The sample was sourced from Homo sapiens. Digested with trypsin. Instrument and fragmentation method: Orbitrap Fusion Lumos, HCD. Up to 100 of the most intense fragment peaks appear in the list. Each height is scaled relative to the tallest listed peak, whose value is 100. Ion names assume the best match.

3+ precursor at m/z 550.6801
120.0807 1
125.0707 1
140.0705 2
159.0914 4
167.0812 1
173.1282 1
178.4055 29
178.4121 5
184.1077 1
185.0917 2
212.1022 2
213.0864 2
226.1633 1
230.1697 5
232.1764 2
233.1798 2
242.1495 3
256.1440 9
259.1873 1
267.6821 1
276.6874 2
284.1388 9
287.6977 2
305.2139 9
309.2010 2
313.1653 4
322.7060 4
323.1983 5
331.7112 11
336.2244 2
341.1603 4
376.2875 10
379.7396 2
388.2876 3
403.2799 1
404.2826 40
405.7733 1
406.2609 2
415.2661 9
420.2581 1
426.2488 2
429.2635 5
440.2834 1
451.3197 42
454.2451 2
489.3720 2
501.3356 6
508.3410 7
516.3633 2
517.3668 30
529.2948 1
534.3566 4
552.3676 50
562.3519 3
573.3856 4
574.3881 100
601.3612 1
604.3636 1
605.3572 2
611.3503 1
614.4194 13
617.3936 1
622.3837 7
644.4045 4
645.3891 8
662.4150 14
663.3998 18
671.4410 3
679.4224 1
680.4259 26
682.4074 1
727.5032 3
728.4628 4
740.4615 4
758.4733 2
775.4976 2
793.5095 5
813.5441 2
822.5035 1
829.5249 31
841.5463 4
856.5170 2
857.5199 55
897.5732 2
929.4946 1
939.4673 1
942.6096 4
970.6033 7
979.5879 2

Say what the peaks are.
| m/z | ion |
|---|---|
| 451.3197 | y1 |
| 226.1633 | y1 2+ |
| 552.3676 | y2 |
| 276.6874 | y2 2+ |
| 680.4259 | y3 |
| 793.5095 | y4 |
| 979.5879 | y5 |
| 404.2826 | b1 |
| 517.3668 | b2 |
| 574.3881 | b3 |
| 671.4410 | b4 |
| 857.5199 | b5 |
| 970.6033 | b6 |
| 534.3566 | y2-H2O |
| 267.6821 | y2-H2O 2+ |
| 662.4150 | y3-H2O |
| 663.3998 | y3-NH3 |
| 331.7112 | y3-H2O 2+ |
| 775.4976 | y4-H2O |
| 376.2875 | a1 |
| 489.3720 | a2 |
| 829.5249 | a5 |
| 942.6096 | a6 |
| 242.1495 | internal IQ |
| 256.1440 | internal PW-CO |
| 284.1388 | internal PW |
| 341.1603 | internal GPW |
| 454.2451 | internal IGPW |
| 159.0914 | immonium W |
| 305.2139 | whole tag |

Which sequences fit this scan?
(tmtpro)-VIGPWIQTK(tmtpro)
Estimated probability: 99%

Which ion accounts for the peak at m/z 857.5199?
For m/z 857.5199, the assignment is b5: the first 5 residues (VIGPW), charge 1+.

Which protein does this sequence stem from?
Alpha-actinin-1 (ACTN1, P12814), residues 641 to 649.

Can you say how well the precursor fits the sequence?
From the calculated m/z, 550.6793, an error of +1.4 ppm follows.

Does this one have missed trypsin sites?
There are none.